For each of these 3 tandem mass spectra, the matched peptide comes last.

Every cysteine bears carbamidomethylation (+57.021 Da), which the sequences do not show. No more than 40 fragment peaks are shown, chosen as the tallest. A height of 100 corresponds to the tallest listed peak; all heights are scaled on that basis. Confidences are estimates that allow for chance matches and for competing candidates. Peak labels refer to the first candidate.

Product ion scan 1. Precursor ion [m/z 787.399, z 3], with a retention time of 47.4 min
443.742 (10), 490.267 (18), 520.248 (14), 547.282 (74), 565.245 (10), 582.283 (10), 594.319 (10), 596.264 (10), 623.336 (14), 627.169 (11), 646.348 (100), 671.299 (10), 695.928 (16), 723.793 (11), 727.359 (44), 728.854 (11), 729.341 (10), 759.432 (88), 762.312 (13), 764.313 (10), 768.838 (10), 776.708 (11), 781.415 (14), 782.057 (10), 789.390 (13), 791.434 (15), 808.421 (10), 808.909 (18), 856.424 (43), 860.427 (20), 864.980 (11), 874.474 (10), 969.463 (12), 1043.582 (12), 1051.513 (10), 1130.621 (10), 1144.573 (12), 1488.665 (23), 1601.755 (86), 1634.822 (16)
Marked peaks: y6 at 646.348, y7 at 759.432, b16 at 1601.755, y5 at 547.282, b7 at 727.359, b15 at 1488.665, y16-NH3++ at 808.909, y4 at 490.267, b10 at 969.463, y10 at 1043.582, y16-H2O++ at 808.421, y11 at 1130.621, b6-H2O at 596.264
Best candidate: LNDPSSIQGGFNSGNLLVGDISR (prob. 0.90)
Elemental formula: C100H162N30O36; Cleavages seen: 9 of 22; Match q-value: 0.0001; Protein's organism: Caulobacter vibrioides

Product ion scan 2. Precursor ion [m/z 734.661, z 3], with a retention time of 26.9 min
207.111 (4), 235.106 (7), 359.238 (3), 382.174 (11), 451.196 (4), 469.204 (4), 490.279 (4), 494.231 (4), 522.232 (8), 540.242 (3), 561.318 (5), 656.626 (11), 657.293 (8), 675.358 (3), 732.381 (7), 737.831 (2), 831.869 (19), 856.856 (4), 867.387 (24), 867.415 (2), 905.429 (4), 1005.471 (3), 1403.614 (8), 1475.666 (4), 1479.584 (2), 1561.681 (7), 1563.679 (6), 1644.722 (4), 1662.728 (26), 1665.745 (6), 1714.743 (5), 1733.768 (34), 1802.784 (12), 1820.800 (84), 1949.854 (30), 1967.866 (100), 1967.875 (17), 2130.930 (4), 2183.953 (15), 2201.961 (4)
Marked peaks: y19 at 1967.866, y18 at 1820.800, y17 at 1733.768, y19-H2O at 1949.854, y16 at 1662.728, y17++ at 867.387, y16++ at 831.869, y18-H2O at 1802.784, y19+++ at 656.626, b3 at 382.174, y13 at 1403.614, b5-H2O at 522.232, b2 at 235.106, y7 at 732.381, y15 at 1561.681, y5 at 561.318, precursor at 2201.961, y4 at 490.279, y20 at 2130.930, y16-H2O at 1644.722, b4 at 469.204, b17++ at 856.856, a2 at 207.111, y10-H2O++ at 494.231, b4-H2O at 451.196, y10 at 1005.471, b5 at 540.242, y6 at 675.358, y3 at 359.238, y14++ at 737.831
Best candidate: AYFSATSAHTCTGDGNAMALR (prob. 0.99)
Elemental formula: C91H140N28O32S2; Cleavages seen: 14 of 20; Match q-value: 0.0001; Protein's organism: Caulobacter vibrioides

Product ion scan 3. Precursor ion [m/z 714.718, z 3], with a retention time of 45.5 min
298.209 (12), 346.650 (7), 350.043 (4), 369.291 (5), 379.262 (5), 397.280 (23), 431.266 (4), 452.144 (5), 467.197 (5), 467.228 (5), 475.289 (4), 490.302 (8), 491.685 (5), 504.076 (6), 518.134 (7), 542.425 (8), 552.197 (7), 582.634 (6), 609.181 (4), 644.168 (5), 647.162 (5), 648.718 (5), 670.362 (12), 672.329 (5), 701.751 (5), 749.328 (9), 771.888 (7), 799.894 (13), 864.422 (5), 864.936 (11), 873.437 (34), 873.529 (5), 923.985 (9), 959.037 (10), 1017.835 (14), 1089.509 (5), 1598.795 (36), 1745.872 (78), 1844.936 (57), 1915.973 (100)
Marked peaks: y19 at 1915.973, y17 at 1745.872, y18 at 1844.936, y16 at 1598.795, y17++ at 873.437, b4 at 397.280, y16++ at 799.894, y13++ at 670.362, b3 at 298.209, y17-NH3++ at 864.936, y17-H2O++ at 864.422, int(LAVF) at 431.266, y5 at 475.289
Best candidate: ILAVFGDSITTDHISPAGSIK (prob. 0.90)
Elemental formula: C96H156N24O31; Cleavages seen: 6 of 20; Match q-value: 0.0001; Protein's organism: Caulobacter vibrioides

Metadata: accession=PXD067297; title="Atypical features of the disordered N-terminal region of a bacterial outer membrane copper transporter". Organism: Caulobacter vibrioides NA1000. Conditions of this sample: strain: NA1000; medium: PYE. Peptides were generated by digestion with trypsin. Data acquired on timsTOF Pro.